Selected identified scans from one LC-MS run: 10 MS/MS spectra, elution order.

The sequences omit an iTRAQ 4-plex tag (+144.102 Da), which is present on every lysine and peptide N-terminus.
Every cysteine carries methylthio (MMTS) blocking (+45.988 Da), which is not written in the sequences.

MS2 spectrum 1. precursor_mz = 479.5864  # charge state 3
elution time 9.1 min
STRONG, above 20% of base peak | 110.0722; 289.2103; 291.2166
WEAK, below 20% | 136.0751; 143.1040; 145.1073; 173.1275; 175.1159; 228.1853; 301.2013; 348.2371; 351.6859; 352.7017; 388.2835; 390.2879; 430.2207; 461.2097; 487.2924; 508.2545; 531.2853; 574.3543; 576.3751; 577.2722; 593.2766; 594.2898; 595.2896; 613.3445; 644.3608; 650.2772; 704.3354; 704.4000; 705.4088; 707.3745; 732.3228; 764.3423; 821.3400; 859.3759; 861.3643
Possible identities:
#1 YAESHEWVK [very high]
Modified residues: only the fixed ones
Intensity explained: 52%
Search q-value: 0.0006
Fragment matches: 110.0722 imm(H), 136.0751 imm(Y), 145.1073 cleaved tag, 291.2166 y1, 390.2879 y2, 508.2545 b3, 576.3751 y3, 577.2722 b4-H2O, 595.2896 b4, 705.4088 y4

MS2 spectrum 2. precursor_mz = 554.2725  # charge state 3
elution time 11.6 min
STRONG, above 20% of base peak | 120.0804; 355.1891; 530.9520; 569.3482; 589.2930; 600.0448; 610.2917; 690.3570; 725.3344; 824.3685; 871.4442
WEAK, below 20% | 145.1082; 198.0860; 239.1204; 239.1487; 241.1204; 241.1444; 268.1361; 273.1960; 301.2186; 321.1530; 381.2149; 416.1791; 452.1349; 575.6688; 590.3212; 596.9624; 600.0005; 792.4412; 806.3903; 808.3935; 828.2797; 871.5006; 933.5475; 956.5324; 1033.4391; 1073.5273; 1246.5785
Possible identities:
#1 GVSSNTFVDNSAYR [high]
Modified residues: only the fixed ones
Intensity explained: 47%
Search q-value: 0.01
Protein match: Nucleoside phosphorylase domain-containing protein (COLO4_34814, A0A1R3GJJ5)
Protein's organism: Corchorus olitorius
Fragment matches: 120.0804 imm(F), 145.1082 cleaved tag, 273.1960 a2, 321.1530 y2-NH3, 416.1791 int. VDNS, 589.2930 b5, 610.2917 y5, 690.3570 b6, 725.3344 y6, 806.3903 y7-H2O, 824.3685 y7

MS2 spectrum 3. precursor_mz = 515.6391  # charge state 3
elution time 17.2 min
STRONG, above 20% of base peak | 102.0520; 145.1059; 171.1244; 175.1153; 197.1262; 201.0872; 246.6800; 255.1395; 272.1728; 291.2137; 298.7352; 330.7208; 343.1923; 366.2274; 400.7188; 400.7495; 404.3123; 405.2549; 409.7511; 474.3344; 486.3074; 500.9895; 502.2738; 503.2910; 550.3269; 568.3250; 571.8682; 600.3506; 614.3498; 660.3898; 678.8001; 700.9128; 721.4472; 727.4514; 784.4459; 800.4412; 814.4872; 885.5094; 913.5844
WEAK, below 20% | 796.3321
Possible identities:
#1 KGWASLQTIPR [very high]
Modified residues: only the fixed ones
Intensity explained: 41%
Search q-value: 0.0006
Protein match: beta-fructofuranosidase (COLO4_14132, A0A1R3JTA9)
Protein's organism: Corchorus olitorius
Fragment matches: 175.1153 y1, 255.1395 y2-NH3, 272.1728 y2, 366.2274 b4²⁺, 400.7495 b5-H2O²⁺, 409.7511 b5²⁺, 474.3344 b2, 486.3074 y4, 614.3498 y5, 660.3898 b3, 727.4514 y6, 800.4412 b5-H2O, 814.4872 y7, 885.5094 y8, 913.5844 b6-H2O

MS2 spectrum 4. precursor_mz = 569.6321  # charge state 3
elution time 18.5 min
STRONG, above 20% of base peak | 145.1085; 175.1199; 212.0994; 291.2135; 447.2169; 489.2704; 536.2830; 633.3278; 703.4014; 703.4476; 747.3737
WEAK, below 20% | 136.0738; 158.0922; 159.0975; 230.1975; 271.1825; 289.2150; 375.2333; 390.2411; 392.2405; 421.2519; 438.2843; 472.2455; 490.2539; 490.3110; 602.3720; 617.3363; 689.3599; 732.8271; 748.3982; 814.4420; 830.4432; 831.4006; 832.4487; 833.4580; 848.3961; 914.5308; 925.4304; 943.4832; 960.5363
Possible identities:
#1 IYDPNQETLNSLR [very high]
Modified residues: only the fixed ones
Intensity explained: 63%
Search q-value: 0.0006
Protein match: glucan endo-1,3-beta-D-glucosidase (COLO4_36470, A0A1R3G8P9)
Protein's organism: Corchorus olitorius
Fragment matches: 136.0738 imm(Y), 145.1085 cleaved tag, 158.0922 y1-NH3, 175.1199 y1, 212.0994 int. PN, 230.1975 a1, 271.1825 y2-NH3, 375.2333 y3, 421.2519 b2, 472.2455 y4-NH3, 489.2704 y4, 536.2830 b3, 602.3720 y5, 633.3278 b4, 703.4014 y6, 747.3737 b5, 814.4420 y7-H2O, 832.4487 y7, 943.4832 y8-NH3, 960.5363 y8

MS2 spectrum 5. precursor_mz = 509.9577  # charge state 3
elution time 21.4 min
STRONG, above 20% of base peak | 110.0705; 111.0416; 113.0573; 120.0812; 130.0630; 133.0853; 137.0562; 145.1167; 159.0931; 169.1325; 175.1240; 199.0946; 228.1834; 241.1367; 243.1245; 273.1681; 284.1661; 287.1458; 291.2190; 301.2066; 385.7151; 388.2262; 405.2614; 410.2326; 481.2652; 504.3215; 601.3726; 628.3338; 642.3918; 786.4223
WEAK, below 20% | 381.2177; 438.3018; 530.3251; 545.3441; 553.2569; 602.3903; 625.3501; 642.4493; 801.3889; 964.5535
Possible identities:
#1 QHAFWIPVNK [very high]
Modified residues: only the fixed ones
Intensity explained: 46%
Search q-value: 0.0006
Protein match: Nucleoside phosphorylase domain-containing protein (COLO4_34814, A0A1R3GJJ5)
Protein's organism: Corchorus olitorius
Fragment matches: 110.0705 imm(H), 120.0812 imm(F), 159.0931 imm(W), 241.1367 b3²⁺, 273.1681 b1, 291.2190 y1, 388.2262 y2-NH3, 405.2614 y2, 410.2326 b2, 481.2652 b3, 504.3215 y3, 601.3726 y4, 628.3338 b4

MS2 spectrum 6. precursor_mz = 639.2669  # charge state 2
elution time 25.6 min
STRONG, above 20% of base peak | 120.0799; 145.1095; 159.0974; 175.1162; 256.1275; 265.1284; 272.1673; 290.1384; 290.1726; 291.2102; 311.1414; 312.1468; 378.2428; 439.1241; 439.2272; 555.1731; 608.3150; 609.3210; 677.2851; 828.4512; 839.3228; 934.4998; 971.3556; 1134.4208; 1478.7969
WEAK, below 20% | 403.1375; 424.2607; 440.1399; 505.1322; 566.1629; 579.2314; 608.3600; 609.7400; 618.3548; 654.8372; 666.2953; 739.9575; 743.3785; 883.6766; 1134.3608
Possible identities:
#1 YMWVDCDR [high]
Modified residues: only the fixed ones
Intensity explained: 17%
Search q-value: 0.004
Protein match: Peptidase A1 (COLO4_09120, A0A1R3KD84)
Protein's organism: Corchorus olitorius
Fragment matches: 145.1095 cleaved tag, 175.1162 y1, 290.1384 y2, 439.2272 b2, 839.3228 y6

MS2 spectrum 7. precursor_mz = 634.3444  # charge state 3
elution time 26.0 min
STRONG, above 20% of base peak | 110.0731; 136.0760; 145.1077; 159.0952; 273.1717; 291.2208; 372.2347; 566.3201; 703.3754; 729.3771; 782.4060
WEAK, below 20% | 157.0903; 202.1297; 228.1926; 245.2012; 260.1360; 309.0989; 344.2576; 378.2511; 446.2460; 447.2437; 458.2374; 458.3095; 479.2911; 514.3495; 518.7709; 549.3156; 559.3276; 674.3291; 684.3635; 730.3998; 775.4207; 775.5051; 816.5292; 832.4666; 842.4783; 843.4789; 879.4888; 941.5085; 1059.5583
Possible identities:
#1 GAVWGNIVWAHSTSK [very high]
Modified residues: only the fixed ones
Intensity explained: 51%
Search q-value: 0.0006
Protein match: Glycoside hydrolase, family 32 (COLO4_30663, A0A1R3H7F2)
Protein's organism: Corchorus olitorius
Fragment matches: 110.0731 imm(H), 145.1077 cleaved tag, 202.1297 b1, 273.1717 b2, 291.2208 y1, 372.2347 b3, 378.2511 y2, 479.2911 y3, 549.3156 y4-NH3, 566.3201 y4, 703.3754 y5, 729.3771 b6, 842.4783 b7, 941.5085 b8, 1059.5583 y8

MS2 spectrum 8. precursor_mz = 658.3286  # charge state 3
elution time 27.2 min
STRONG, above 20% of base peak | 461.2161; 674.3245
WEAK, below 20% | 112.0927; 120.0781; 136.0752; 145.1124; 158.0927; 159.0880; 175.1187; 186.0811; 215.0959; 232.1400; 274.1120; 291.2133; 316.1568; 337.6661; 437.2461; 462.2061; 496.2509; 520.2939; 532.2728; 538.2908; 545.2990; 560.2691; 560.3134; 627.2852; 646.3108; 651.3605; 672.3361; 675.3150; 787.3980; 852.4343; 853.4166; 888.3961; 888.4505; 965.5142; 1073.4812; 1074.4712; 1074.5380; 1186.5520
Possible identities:
#1 SDNVNIIGQNFMTGYR [very high]
Modified residues: only the fixed ones
Intensity explained: 63%
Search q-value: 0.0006
Protein match: Peptidase A1 (COLO4_22484, A0A1R3ILF1)
Protein's organism: Corchorus olitorius
Fragment matches: 120.0781 imm(F), 136.0752 imm(Y), 158.0927 y1-NH3, 175.1187 y1, 232.1400 b1, 461.2161 b3, 496.2509 y4, 560.2691 b4, 627.2852 y5, 674.3245 b5, 787.3980 b6, 888.3961 y7, 1073.4812 y9, 1074.4712 y9 iso1, 1186.5520 y10

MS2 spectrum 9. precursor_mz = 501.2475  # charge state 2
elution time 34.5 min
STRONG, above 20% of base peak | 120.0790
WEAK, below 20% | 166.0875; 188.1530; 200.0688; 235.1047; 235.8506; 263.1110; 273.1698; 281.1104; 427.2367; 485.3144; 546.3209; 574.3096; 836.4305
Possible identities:
#1 AGPGFFDF [very high]
Modified residues: only the fixed ones
Intensity explained: 94%
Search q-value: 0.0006
Protein match: Porphobilinogen deaminase, chloroplastic (COLO4_33043, A0A1R3GWW3)
Protein's organism: Corchorus olitorius
Fragment matches: 120.0790 imm(F), 166.0875 y1, 188.1530 a1, 263.1110 y2-H2O, 273.1698 b2, 281.1104 y2, 427.2367 b4, 546.3209 a5, 574.3096 b5, 836.4305 b7

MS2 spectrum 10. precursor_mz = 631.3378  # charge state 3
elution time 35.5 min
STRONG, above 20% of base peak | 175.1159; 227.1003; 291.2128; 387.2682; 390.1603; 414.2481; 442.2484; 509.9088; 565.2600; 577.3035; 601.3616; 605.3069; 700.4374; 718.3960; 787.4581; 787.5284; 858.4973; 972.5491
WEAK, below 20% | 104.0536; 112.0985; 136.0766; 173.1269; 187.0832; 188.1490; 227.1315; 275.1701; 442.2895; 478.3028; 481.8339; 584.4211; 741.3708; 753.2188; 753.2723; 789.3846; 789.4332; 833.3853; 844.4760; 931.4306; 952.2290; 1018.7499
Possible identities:
#1 APEYLAMNASVVDLVR [very high]
Modified residues: only the fixed ones
Intensity explained: 62%
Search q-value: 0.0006
Protein match: Auxin response factor (COLO4_13432, A0A1R3JWI4)
Protein's organism: Corchorus olitorius
Fragment matches: 104.0536 imm(M), 136.0766 imm(Y), 175.1159 y1, 188.1490 a1, 227.1003 int. PE, 387.2682 y3, 390.1603 int. PEY, 414.2481 a3, 442.2484 b3, 577.3035 a4, 601.3616 y5, 605.3069 b4, 700.4374 y6, 718.3960 b5, 787.4581 y7, 789.4332 b6, 858.4973 y8, 972.5491 y9

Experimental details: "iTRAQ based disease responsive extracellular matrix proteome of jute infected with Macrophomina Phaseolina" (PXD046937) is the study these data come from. Sample organism: Corchorus olitorius. The study asks how the extracellular matrix (cell wall) proteome of jute seedlings changes over time after infection with the stem rot fungus Macrophomina phaseolina. An uninfected control and samples taken at 24, 48 and 96 hours post infection were labelled with iTRAQ 4-plex, pooled, split by SCX into eight fractions and analysed by LC-MS/MS, with four biological replicates described. Recorded for this sample: run type: fraction series; material: seedling extracellular matrix; extract: CaCl2-extracted cell wall proteins; itraq mix: uninfected control (114), Macrophomina phaseolina infected 24 h (115), 48 h (116), 96 h (117); fraction: SCX fraction 5. Peptides were generated by digestion with trypsin. Recorded on TripleTOF 6600.